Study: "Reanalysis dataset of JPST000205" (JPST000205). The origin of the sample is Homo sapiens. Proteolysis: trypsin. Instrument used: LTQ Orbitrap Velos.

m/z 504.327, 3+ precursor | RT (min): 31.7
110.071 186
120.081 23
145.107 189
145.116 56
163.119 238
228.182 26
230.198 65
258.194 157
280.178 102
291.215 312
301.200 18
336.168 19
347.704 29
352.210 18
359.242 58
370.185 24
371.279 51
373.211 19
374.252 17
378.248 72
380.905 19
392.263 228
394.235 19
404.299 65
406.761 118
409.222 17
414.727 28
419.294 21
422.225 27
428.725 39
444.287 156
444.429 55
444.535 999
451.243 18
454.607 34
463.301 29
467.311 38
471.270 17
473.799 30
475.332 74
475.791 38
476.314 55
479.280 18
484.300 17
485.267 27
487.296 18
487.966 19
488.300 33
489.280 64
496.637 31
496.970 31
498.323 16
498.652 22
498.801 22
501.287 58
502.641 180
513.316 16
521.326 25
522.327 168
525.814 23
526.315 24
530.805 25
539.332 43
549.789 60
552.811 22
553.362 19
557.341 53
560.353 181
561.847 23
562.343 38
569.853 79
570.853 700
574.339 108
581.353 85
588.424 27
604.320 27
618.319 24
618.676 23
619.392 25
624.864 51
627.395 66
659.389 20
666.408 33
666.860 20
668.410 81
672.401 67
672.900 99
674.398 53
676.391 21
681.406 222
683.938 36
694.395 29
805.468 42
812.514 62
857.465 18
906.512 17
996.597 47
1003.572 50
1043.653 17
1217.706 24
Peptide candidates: {"(itraq4)-LLPPK(itraq4)NPATK(itraq4)": "99%"}
Calculated mass: 1509.9608 Da
Backbone bonds with an ion: 9 of 9
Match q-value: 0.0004
Source protein: Copine-3 (CPNE3, O75131)
Location: 524-533
Neutral mass: 1509.959 Da
Order not fixed by the main ion series: none
Peak annotations:
mz,ion
230.20,a1
258.19,b1
291.22,y1
371.28,b2
374.25,y2-H2O
380.91,y8^3+
392.26,y2
419.29,b5^2+
463.30,y3
467.31,b6-H2O^2+
473.80,y6^2+
476.31,b6^2+
484.30,internal-PK(itraq4)N
498.32,parent-H2O^3+
498.65,parent-NH3^3+
513.32,y7-H2O^2+
522.33,y7^2+
560.35,y4
561.85,y8-H2O^2+
562.34,y8-NH3^2+
570.85,y8^2+
581.35,internal-PPK(itraq4)N
627.40,y9^2+
674.40,y5
1043.65,y7